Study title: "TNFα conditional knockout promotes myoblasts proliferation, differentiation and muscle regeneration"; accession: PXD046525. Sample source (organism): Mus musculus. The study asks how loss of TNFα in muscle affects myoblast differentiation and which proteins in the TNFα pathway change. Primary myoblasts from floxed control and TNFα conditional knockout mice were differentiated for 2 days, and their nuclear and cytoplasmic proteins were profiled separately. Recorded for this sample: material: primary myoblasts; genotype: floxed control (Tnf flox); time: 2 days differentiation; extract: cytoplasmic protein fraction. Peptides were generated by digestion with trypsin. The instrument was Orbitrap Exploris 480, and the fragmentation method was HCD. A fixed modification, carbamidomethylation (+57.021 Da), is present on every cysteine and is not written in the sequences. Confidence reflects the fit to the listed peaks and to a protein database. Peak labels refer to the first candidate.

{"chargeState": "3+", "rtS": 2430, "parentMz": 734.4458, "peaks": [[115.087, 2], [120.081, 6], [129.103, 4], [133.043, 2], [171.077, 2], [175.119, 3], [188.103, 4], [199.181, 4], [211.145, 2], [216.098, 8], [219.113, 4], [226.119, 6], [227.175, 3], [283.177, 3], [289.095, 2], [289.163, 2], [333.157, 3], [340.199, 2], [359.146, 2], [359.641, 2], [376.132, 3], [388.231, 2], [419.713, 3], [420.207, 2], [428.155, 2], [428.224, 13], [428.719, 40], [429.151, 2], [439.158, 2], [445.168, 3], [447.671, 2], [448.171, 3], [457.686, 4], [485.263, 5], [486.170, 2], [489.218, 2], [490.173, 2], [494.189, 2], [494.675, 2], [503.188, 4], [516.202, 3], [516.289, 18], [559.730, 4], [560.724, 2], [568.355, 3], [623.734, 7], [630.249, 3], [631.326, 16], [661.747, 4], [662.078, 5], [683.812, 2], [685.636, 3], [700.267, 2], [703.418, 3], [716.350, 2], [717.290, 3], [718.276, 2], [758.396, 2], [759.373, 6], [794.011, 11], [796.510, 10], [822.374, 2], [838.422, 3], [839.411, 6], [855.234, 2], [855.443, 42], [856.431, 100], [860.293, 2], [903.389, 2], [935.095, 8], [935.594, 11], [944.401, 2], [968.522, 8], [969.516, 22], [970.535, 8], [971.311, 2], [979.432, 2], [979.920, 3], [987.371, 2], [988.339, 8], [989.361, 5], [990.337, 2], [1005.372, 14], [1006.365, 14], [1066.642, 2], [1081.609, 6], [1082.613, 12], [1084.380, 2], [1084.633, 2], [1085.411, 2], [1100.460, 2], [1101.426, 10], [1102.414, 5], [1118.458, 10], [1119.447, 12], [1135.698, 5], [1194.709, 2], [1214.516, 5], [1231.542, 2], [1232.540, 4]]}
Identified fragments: 175.12 -> y1 +R, 289.16 -> y2 +N, 796.51 -> y7, 1135.70 -> y10 +PNK, 568.36 -> y10^2, 794.01 -> y14^2, 935.10 -> y17^2 +PGK, 623.73 -> y17^3, 661.75 -> y18^3 +N, 219.11 -> b2 +FA, 333.16 -> b3 +N, 1066.64 -> b10, 703.42 -> b13^2 +PNK, 120.08 -> imm F, 662.08 -> y18^3+i, 935.59 -> y17^2+i
Top hit: FANPGKPILKPNKPLILANR 90%
Mods: none | Chemical formula: C103H173N29O24 | Explained intensity: 14% | Bond coverage: 7 of 19 | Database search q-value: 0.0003 | Order not fixed by the main ion series: F1-A2, P4-K6, P7-K10, P11-K13, P14-A18